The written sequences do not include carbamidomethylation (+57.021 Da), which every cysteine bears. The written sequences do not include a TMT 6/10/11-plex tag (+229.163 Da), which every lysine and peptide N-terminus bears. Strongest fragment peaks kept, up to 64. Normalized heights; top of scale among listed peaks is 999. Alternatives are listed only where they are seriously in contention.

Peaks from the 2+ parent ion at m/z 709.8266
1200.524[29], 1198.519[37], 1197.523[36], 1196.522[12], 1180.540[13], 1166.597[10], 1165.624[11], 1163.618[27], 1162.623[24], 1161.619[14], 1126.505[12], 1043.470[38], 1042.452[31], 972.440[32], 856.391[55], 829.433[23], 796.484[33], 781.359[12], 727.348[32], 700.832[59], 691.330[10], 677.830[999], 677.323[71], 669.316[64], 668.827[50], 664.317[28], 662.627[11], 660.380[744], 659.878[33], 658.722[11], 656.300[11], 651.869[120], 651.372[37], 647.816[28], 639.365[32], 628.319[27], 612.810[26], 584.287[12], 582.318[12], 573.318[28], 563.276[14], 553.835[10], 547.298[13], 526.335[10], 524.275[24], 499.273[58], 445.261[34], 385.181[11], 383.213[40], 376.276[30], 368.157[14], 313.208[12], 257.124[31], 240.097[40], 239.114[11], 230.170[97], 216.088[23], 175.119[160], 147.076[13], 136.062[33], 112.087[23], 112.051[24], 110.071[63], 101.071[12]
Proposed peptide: M(ox)ADEAGSEAHR (fairly high, 90%)
PTMs: oxidation on M1 | Formula: C53[13C]4H92N17[15N]O22S | Calculated monoisotopic mass: 1417.6459 Da | Explained intensity: 45% | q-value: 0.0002 | From protein: Fibrinogen alpha chain (Fga, E9PV24) | Position in protein: 525-535 | Precursor neutral mass: 1417.639 Da
Peak labels:
110.071	imm(H)
112.087	imm(R-NH3)
175.119	y1
230.170	tag ion
383.213	y3
499.273	b3-CH4SO
563.276	b3
656.300	y6
677.830	precursor-CH4SO++
700.832	precursor-H2O++
727.348	y7
856.391	y8
1042.452	y10
1180.540	b10-CH4SO

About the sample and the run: Source species: Mus musculus. Sample details: material: liver; extract: phosphopeptides (IMAC enrichment). Enzyme used for proteolysis: trypsin. Acquired on Q Exactive Plus with HCD.